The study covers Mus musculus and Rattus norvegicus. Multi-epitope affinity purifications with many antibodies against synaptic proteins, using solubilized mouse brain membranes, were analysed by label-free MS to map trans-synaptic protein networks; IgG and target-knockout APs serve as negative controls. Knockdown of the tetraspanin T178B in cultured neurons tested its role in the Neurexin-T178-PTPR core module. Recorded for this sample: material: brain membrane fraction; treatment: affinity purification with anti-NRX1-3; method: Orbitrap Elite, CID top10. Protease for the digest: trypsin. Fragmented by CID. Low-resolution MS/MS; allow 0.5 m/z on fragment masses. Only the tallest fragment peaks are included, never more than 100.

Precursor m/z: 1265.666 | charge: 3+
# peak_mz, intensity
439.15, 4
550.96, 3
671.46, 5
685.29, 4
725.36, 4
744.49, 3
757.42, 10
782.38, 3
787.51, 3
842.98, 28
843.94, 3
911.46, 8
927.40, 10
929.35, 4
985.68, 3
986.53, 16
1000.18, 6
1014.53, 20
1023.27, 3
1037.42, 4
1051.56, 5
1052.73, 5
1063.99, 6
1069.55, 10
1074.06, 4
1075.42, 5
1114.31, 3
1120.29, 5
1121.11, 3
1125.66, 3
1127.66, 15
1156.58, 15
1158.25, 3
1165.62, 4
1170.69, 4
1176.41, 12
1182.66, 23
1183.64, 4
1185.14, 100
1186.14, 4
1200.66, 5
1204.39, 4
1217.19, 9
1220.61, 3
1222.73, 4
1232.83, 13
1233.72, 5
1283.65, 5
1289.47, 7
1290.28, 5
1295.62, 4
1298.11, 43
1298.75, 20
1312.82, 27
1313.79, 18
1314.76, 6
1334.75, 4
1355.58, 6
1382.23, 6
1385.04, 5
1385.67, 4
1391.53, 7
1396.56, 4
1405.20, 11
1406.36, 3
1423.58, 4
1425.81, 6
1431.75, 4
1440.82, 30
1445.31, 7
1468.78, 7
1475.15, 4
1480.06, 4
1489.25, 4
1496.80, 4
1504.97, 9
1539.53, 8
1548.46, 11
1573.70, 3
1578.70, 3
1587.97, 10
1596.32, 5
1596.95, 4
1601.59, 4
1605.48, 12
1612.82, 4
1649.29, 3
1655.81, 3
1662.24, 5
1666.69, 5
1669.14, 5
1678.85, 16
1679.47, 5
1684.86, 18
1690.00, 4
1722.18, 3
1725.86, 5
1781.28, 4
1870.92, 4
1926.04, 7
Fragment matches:
757.42,y6
787.51,b7
842.98,y15^2+
927.40,y8
986.53,b9
1014.53,y9
1063.99,y19^2+
1069.55,b10-H2O
1127.66,y10
1156.58,y21^2+
1176.41,y22-H2O^2+
1182.66,b11-H2O
1185.14,y22^2+
1200.66,b11
1232.83,y23-H2O^2+
1298.11,y24^2+
1312.82,y12
1334.75,b25^2+
1405.20,y26^2+
1440.82,y13
1504.97,y28^2+
1548.46,y29^2+
1587.97,y14
1605.48,y30^2+
1678.85,y31^2+
1684.86,y15
1926.04,b18
Ranking:
1. (-17.03)-QLTIFNSQATIIIGGKEQGQPFQGQLSGLYYNGLK (0.99)
Chemical formula: C173H268N44O52
Monoisotopic mass: 3793.9679 Da
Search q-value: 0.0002